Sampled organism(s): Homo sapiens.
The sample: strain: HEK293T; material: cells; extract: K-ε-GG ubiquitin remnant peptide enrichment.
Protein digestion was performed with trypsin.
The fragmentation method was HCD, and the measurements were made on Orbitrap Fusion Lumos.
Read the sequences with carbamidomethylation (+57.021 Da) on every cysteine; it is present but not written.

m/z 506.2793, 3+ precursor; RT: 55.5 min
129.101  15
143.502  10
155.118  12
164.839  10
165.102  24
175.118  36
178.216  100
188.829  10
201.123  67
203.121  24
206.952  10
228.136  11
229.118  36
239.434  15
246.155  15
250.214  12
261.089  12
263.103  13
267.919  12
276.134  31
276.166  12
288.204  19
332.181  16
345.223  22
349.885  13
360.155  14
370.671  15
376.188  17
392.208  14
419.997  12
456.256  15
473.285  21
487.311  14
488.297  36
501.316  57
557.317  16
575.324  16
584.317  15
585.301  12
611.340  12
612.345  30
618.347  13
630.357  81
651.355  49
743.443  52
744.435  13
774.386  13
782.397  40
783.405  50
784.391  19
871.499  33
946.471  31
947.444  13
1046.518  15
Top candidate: FQQK(gg)QIENVLR [confident, 99%]
Formula: C66H109N21O20
Calculated mass: 1515.8158 Da
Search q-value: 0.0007
Organism: Homo sapiens
Order not shown by the fragments: F1-Q2, N8-V9
Peaks accounted for:
129.101  15 none
143.502  10 none
155.118  12 none
164.839  10 none
165.102  24 none
175.118  36 y1
178.216  100 none
188.829  10 none
201.123  67 none
203.121  24 none
206.952  10 none
228.136  11 none
229.118  36 none
239.434  15 none
246.155  15 none
250.214  12 none
261.089  12 none
263.103  13 none
267.919  12 none
276.134  31 b2
276.166  12 none
288.204  19 y2
332.181  16 none
345.223  22 none
349.885  13 none
360.155  14 none
370.671  15 none
376.188  17 none
392.208  14 none
419.997  12 none
456.256  15 none
473.285  21 none
487.311  14 none
488.297  36 none
501.316  57 y4
557.317  16 y8^2+
575.324  16 none
584.317  15 none
585.301  12 none
611.340  12 none
612.345  30 y5-H2O
618.347  13 none
630.357  81 y5
651.355  49 none
743.443  52 y6
744.435  13 none
774.386  13 b5
782.397  40 none
783.405  50 none
784.391  19 none
871.499  33 y7
946.471  31 none
947.444  13 none
1046.518  15 none